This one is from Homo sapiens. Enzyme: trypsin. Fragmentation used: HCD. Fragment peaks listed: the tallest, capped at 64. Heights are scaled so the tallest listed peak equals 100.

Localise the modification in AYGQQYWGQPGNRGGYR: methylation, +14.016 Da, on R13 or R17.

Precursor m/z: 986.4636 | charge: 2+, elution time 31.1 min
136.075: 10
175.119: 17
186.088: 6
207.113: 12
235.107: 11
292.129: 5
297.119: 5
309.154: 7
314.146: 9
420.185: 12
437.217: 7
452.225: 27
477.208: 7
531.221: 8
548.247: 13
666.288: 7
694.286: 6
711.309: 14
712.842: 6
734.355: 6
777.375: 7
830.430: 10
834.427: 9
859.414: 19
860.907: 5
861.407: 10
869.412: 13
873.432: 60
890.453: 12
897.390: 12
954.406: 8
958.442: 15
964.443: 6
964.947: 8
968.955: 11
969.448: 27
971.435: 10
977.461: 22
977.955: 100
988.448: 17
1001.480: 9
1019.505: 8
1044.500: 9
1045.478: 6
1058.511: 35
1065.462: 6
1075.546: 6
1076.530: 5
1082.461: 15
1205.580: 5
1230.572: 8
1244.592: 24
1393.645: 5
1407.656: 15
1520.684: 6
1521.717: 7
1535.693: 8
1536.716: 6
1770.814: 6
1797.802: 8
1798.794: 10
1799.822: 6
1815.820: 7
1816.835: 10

What is seen for y1 at 175.119, y4 at 452.225 and b16 at 1797.802 fits R13 and does not fit R17. R13 is the site: AYGQQYWGQPGNR(me)GGYR.

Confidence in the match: confident, 99%
Peak identities: 175.12: y1; 452.23: y4; 890.45: y8; 1075.55: y10; 712.84: y12^2; 869.41: y15^2; 235.11: b2; 292.13: b3; 420.19: b4; 548.25: b5; 711.31: b6; 897.39: b7; 954.41: b8; 1082.46: b9; 1520.68: b13; 1797.80: b16; 873.43: y8-NH3; 437.22: y8-NH3^2; 1001.48: y9-NH3; 1058.51: y10-NH3; 1244.59: y11-NH3; 1407.66: y12-NH3; 1535.69: y13-NH3; 860.91: y15-NH3^2; 531.22: b5-NH3; 694.29: b6-NH3; 207.11: a2; 977.46: precursor-H2O^2; 977.96: precursor-NH3^2; 186.09: internal GQ; 314.15: internal GQQ; 477.21: internal YGQQ; 136.08: imm Y; 861.41: y15-NH3^2 M+1; 1798.79: b16 M+1